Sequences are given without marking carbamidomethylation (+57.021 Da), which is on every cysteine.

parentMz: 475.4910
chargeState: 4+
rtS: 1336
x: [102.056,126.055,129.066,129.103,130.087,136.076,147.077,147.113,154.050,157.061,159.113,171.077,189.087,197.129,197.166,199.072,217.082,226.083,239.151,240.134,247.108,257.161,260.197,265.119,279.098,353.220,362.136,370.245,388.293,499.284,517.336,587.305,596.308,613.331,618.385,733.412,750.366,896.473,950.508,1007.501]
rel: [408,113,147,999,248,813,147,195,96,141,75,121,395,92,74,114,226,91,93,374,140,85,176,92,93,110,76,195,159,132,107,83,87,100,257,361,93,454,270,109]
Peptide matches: {"KQIENSSSEYDTEKLK": "99%"}
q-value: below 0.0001; Source protein: Chaperonin GroEL (groEL, A0AA87TFM2); Position in protein: 350-365
Explained peaks:
129.103	y1-H2O
136.076	Y immonium
896.473	y7
102.056	E immonium
189.087	int(SE-CO)
240.134	b2-NH3
733.412	y6
618.385	y5
130.087	y1-NH3
217.082	int(SE)
370.245	b3
147.113	y1
260.197	y2
388.293	y3
499.284	b4
199.072	int(SE-H2O)
353.220	b3-NH3
1007.501	y8-H2O
517.336	y4
613.331	b5
239.151	b2-H2O
279.098	int(YD)
596.308	b5-NH3
257.161	b2

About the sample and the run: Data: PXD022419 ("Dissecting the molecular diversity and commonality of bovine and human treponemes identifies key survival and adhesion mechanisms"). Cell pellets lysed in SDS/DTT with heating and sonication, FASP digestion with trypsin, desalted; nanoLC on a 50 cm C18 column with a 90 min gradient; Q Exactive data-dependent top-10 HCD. Sample details: material: cell pellet. Peptides were generated by digestion with trypsin. MS instrument: Q Exactive.